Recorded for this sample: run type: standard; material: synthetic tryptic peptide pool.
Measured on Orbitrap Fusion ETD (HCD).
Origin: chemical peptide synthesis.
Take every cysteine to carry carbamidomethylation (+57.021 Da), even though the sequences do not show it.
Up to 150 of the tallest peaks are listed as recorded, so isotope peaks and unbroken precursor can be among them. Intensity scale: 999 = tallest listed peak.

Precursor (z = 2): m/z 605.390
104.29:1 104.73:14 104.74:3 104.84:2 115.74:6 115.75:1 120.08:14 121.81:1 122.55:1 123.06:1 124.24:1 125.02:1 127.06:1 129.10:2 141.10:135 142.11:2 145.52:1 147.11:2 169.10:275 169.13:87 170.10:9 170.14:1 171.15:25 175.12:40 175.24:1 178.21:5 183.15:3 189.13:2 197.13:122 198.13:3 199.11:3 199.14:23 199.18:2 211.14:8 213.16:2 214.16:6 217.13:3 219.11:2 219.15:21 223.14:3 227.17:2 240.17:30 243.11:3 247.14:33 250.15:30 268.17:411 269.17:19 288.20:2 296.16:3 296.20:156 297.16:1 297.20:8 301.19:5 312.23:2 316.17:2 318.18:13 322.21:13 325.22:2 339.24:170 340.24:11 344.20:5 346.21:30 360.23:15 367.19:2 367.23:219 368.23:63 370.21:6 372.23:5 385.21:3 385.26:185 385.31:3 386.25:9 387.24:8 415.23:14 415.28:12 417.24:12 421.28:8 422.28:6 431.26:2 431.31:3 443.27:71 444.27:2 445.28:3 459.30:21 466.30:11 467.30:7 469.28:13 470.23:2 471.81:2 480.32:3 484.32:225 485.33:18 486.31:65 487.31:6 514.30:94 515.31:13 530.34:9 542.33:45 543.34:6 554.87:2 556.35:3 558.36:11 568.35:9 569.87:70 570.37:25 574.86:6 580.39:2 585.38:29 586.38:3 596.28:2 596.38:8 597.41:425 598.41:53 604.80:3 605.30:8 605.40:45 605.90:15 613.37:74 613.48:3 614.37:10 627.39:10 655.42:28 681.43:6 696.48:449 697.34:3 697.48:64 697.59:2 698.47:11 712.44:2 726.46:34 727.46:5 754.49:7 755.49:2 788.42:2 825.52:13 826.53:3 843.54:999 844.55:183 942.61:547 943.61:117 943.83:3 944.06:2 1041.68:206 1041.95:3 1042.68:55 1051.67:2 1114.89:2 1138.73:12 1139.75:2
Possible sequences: {"APVVFVLVPLR": 0.99}
PTMs: none
Elemental formula: C60H100N14O12
Monoisotopic mass: 1208.7645 Da
Bonds covered: 10 of 10
Observed mass: 1208.765 Da
Order taken from the database: none
Matched peaks: 843.54 y7; 942.61 y8; 696.48 y6; 597.41 y5; 268.17 b3; 169.10 b2; 484.32 y4; 367.23 b4; 1041.68 y9; 385.26 y3; 844.55 y7 M+1; 339.24 a4; 296.20 internal-PVV; 141.10 a2; 197.13 internal-PV; 943.61 y8 M+1; 514.30 b5; 169.13 internal-PV-CO; 613.37 b6; 443.27 internal-PVVF; 569.87 y10++; 486.31 a5; 697.48 y6 M+1; 368.23 y3-NH3; 1042.68 y9 M+1; 598.41 y5 M+1; 542.33 internal-PVVFV; 605.40 prec++; 175.12 y1; 726.46 b7; 247.14 internal-VF; 250.15 b3-H2O; 346.21 internal-VVF; 240.17 a3; 585.38 a6; 655.42 internal-PVVFVL; 171.15 internal-VV-CO; 570.37 y10++ M+1; 199.14 internal-VV; 219.15 internal-VF-CO; 459.30 internal-VFVL; 269.17 b3 M+1; 485.33 y4 M+1; 360.23 internal-FVL; 605.90 prec++ M+1; 120.08 immonium F; 515.31 b5 M+1; 825.52 b8; 1138.73 y10; 340.24 a4 M+1; 698.47 a7; 614.37 b6 M+1; 386.25 y3 M+1; 170.10 b2 M+1; 297.20 internal-PVV M+1; 596.38 prec-H2O++; 211.14 internal-PL; 467.30 y4-NH3; 543.34 internal-PVVFV M+1; 487.31 a5 M+1; 422.28 y7++; 727.46 b7 M+1; 826.53 b8 M+1; 183.15 internal-PL-CO; 586.38 a6 M+1; 198.13 internal-PV M+1; 445.28 internal-VVFV; 444.27 internal-PVVF M+1; 213.16 internal-VL; 1139.75 y10 M+1; 580.39 y5-NH3; 142.11 a2 M+1; 288.20 y2; 471.81 y8++; 312.23 internal-VLV; 170.14 internal-PV-CO M+1